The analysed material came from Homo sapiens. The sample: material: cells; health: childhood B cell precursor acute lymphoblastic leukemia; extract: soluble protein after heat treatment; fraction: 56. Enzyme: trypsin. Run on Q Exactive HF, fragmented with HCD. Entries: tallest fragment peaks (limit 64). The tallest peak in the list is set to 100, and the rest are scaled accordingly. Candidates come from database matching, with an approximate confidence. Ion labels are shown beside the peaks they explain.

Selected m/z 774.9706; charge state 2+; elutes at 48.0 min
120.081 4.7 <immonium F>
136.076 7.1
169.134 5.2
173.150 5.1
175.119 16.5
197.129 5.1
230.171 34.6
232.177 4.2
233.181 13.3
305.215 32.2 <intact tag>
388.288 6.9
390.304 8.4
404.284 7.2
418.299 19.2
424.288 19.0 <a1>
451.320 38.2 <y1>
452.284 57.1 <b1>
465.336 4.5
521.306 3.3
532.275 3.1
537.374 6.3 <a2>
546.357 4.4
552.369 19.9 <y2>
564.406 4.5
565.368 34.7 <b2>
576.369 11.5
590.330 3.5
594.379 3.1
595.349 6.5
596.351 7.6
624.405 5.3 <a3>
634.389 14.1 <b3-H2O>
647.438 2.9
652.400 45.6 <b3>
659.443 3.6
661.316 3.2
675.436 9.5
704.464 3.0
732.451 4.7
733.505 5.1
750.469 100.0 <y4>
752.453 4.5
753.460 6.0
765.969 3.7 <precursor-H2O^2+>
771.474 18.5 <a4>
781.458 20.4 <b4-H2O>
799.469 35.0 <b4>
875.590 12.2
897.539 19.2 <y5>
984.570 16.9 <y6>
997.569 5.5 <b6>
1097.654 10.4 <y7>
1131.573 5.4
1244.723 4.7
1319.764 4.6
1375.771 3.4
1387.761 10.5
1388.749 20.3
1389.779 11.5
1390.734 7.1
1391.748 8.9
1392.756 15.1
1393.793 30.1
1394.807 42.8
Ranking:
- [TMTpro]-FLSFPTTK[TMTpro]: 0.99
Modifications: a TMTpro tag on the N-terminus and a TMTpro tag on K8
Calculated mass: 1547.9209 Da
Precursor mass error: +3.7 ppm
Peptide ends: one end was not made by the enzyme